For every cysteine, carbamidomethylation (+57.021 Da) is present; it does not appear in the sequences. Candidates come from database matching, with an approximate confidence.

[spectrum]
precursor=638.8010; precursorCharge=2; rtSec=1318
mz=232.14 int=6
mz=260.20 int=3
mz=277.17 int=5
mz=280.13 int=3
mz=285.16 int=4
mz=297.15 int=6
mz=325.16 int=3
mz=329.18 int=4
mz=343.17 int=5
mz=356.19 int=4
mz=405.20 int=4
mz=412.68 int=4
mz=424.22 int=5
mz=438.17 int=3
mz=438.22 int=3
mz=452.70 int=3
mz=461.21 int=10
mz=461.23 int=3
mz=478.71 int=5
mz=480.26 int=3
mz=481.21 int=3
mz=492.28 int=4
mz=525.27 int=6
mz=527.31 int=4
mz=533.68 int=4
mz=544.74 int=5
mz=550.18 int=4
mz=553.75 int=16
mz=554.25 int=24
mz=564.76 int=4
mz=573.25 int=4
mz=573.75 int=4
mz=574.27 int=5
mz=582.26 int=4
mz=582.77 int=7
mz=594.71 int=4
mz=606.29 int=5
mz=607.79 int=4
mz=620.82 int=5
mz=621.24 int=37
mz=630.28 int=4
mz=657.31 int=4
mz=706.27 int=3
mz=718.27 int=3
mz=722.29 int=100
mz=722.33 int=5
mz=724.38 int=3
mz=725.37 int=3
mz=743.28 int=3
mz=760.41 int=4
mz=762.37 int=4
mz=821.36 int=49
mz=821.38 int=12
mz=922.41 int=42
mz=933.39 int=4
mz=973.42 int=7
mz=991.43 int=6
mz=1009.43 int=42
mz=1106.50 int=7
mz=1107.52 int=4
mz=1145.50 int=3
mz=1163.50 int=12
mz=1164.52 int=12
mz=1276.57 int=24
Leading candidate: IGPSTVTCGGDGR (secure)
Chemical formula: C50H85N17O20S
Monoisotopic mass: 1275.5877 Da
Backbone bonds with an ion: 9 of 12
Protein: Sushi domain-containing protein (A0A8D0ALH5)
Location: 220-232
Measured neutral mass: 1275.587 Da
Ion assignments: 232.14 is y2 | 452.70 is y9-H2O²⁺ | 461.21 is y5 | 544.74 is y11-H2O²⁺ | 553.75 is y11²⁺ | 573.75 is y12-NH3²⁺ | 582.26 is y12²⁺ | 621.24 is y6 | 722.29 is y7 | 821.36 is y8 | 922.41 is y9 | 991.43 is y10-H2O | 1009.43 is y10 | 1106.50 is y11 | 1145.50 is y12-H2O | 1163.50 is y12 | 1164.52 is y12 iso1

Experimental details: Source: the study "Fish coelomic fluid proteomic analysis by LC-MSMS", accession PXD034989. The protein sample was treated with trypsin for digestion. The data come from timsTOF Pro.